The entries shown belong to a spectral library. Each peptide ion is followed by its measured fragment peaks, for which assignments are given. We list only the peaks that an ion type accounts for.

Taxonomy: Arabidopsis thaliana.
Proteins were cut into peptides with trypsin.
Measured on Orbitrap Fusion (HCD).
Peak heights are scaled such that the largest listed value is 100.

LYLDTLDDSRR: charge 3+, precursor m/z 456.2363
ion 960.4285: 10 <y8-NH3>
ion 631.2779: 18 <y5-NH3>
ion 627.3077: 56 <y10(2+)>
ion 545.7766: 100 <y9(2+)>
ion 489.2361: 43 <y8(2+)>
ion 431.7215: 80 <y7(2+)>
ion 418.2502: 11 <y3>
ion 330.1643: 9 <internal LDT>
ion 277.1539: 17 <b2>
ion 267.1424: 28 <y4(2+)>
ion 249.1588: 85 <a2>
ion 229.1175: 10 <internal LD>
ion 215.1385: 11 <internal TL>
ion 209.6289: 19 <y3(2+)>
ion 201.1219: 7 <internal LD-CO>
ion 187.1435: 11 <internal TL-CO>
ion 175.1180: 20 <y1>
ion 136.0749: 91 <imm(Y)>
Assignment confidence: confident

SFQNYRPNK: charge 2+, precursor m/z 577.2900
ion 1007.4662: 5 <b8>
ion 919.4731: 55 <y7>
ion 902.4468: 24 <y7-NH3>
ion 796.3731: 10 <b6>
ion 791.4127: 63 <y6>
ion 677.3731: 21 <y5>
ion 660.3419: 3 <y5-NH3>
ion 568.7780: 14 <parent-NH3(2+)>
ion 533.7753: 16 <y8(2+)>
ion 514.3094: 13 <y4>
ion 477.2104: 3 <b4>
ion 460.2410: 22 <y7(2+)>
ion 451.7278: 31 <y7-NH3(2+)>
ion 434.2156: 3 <internal NYR>
ion 363.1682: 5 <b3>
ion 358.2084: 13 <y3>
ion 276.1346: 4 <internal FQ>
ion 243.1086: 4 <internal QN>
ion 235.1077: 19 <b2>
ion 212.1030: 4 <internal PN>
ion 207.1128: 100 <a2>
ion 147.1127: 5 <y1>
ion 130.0859: 3 <y1-NH3>
ion 129.1020: 5 <y1-H2O>
ion 120.0806: 12 <imm(F)>
ion 101.0707: 16 <imm(Q)>
ion 84.0805: 3 <imm(K-NH3)>
ion 84.0442: 6 <imm(Q-NH3)>
Assignment confidence: confident

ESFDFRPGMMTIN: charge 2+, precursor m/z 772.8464
ion 1299.5548: 81 <b11>
ion 1281.5441: 94 <b11-H2O>
ion 1271.5581: 49 <a11>
ion 1198.5083: 35 <b10>
ion 1181.5341: 36 <y10>
ion 1180.4940: 29 <b10-H2O>
ion 1170.5104: 48 <a10>
ion 1067.4692: 39 <b9>
ion 1066.5160: 40 <y9>
ion 1049.4642: 71 <b9-H2O>
ion 1039.4686: 28 <a9>
ion 919.4424: 32 <y8>
ion 918.4066: 63 <b8-H2O>
ion 782.3487: 60 <b6>
ion 764.3385: 50 <parent-NH3(2+)>
ion 656.3029: 23 <y11-NH3(2+)>
ion 461.1671: 26 <b4-H2O>
ion 346.1372: 23 <b3-H2O>
ion 286.1223: 20 <internal PGM>
ion 263.1034: 16 <internal FD>
ion 246.1449: 50 <y2>
ion 217.0819: 20 <b2>
ion 215.1389: 33 <internal TI>
ion 199.0714: 25 <b2-H2O>
ion 189.0873: 24 <a2>
ion 187.1441: 51 <internal TI-CO>
ion 133.0606: 100 <y1>
ion 120.0806: 90 <imm(F)>
ion 104.0526: 24 <imm(M)>
Assignment confidence: confident

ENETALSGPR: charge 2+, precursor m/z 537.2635
ion 830.4518: 49 <y8>
ion 812.4416: 10 <y8-H2O>
ion 701.4064: 85 <y7>
ion 600.3574: 100 <y6>
ion 529.3189: 95 <y5>
ion 527.2152: 8 <b5-H2O>
ion 456.1804: 20 <b4-H2O>
ion 416.2325: 93 <y4>
ion 355.1309: 14 <b3-H2O>
ion 329.1990: 36 <y3>
ion 272.1759: 8 <y2>
ion 255.1482: 7 <y2-NH3>
ion 244.0965: 22 <b2>
ion 226.0856: 36 <b2-H2O>
ion 216.1006: 9 <a2>
ion 175.1215: 9 <y1>
ion 102.0562: 27 <a1>
ion 86.0974: 17 <imm(L/I)>
ion 84.0453: 22 <imm(E-H2O)>
Assignment confidence: confident